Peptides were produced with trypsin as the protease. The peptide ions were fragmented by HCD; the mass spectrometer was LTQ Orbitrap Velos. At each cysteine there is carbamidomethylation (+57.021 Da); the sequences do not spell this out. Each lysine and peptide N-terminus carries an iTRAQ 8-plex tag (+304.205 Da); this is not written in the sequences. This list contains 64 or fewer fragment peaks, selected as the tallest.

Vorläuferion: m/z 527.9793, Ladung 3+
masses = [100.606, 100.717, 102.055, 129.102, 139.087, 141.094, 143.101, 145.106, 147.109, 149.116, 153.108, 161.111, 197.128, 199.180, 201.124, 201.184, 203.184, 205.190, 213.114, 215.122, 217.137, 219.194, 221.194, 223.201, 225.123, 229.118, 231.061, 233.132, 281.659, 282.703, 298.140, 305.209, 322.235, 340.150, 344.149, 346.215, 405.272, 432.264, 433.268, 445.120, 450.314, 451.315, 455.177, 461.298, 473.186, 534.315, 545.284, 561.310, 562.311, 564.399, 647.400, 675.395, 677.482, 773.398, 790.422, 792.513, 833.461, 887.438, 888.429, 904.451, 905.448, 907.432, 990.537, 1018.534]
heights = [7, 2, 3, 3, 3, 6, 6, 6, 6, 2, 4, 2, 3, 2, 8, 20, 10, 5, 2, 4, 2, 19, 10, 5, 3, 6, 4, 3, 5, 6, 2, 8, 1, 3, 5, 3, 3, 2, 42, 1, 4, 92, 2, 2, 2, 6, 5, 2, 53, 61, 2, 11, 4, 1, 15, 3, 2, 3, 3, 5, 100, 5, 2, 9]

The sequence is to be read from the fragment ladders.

The neutral mass of the precursor (m/z 527.9793, 3+) is 1580.916 Da.

With water plus a proton (19.018) as the starting point, the y ladder from the C-terminus reads:
y1 451.315: +432.297 = K(+304.21)
y2 564.399: +113.084 = L/I
y3 677.482: +113.083 = L/I
y4 792.513: +115.031 = D
Interval from the last y ion to the full peptide (MH+): 789.41 = a gap that this step does not resolve

b series from the N-terminal end, starting value H+ (1.007):
b1 433.268: +432.261 = Q with the terminal +304.21
b2 562.311: +129.043 = E
b3 675.395: +113.084 = L/I
b4 790.422: +115.027 = D
b5 905.448: +115.026 = D
b6 1018.534: +113.086 = L/I
Delta (MH+ - H2O - last b): 545.38 = a gap consistent with K(+304.21) + L/I

The matching sequence is QELDDILK, which has a calculated mass of 1580.923 Da. Telling L from I takes more than these masses.

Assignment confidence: 99%
Ion assignments: 451.315 -> y1 | 564.399 -> y2 | 282.703 -> y2²⁺ | 677.482 -> y3 | 792.513 -> y4 | 433.268 -> b1 | 562.311 -> b2 | 675.395 -> b3 | 790.422 -> b4 | 905.448 -> b5 | 1018.534 -> b6 | 545.284 -> b2-NH3 | 773.398 -> b4-NH3 | 887.438 -> b5-H2O | 888.429 -> b5-NH3 | 405.272 -> a1 | 534.315 -> a2 | 647.400 -> a3 | 990.537 -> a6 | 201.124 -> int(LD-CO) | 229.118 -> int(LD) | 231.061 -> int(DD) | 344.149 -> int(LDD) | 473.186 -> int(ELDD) | 102.055 -> imm(E) | 305.209 -> whole tag